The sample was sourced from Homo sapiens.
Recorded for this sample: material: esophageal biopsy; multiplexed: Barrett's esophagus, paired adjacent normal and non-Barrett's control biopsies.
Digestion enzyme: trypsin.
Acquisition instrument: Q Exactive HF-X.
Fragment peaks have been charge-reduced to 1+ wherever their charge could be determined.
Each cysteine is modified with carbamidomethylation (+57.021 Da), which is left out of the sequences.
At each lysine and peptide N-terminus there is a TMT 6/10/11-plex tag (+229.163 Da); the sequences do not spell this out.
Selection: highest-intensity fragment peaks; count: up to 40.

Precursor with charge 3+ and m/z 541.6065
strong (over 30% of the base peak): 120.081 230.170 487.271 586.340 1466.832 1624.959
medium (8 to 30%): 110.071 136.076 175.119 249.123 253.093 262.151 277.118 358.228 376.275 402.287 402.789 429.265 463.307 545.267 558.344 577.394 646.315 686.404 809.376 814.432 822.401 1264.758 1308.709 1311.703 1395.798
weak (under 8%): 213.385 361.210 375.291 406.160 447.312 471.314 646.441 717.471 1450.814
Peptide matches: {"QEVPMYTGPESR": "probable"}
Molecular formula: C67[13C]4H112N17[15N]O23S; Calculated monoisotopic mass: 1621.7973 Da; Intensity explained: 33%; Cleavages seen: 8 of 11; Source protein: Constitutive coactivator of peroxisome proliferator-activated receptor gamma (FAM120B, Q96EK7); Species: Homo sapiens
Peak identities:
ion	m/z
cleaved tag	230.170
b2	487.271
b3	586.340
Imm-Y	136.076
y6	646.315
y5	545.267
a3	558.344
b5	814.432
b1	358.228
y1	175.119
y2	262.151
y7	809.376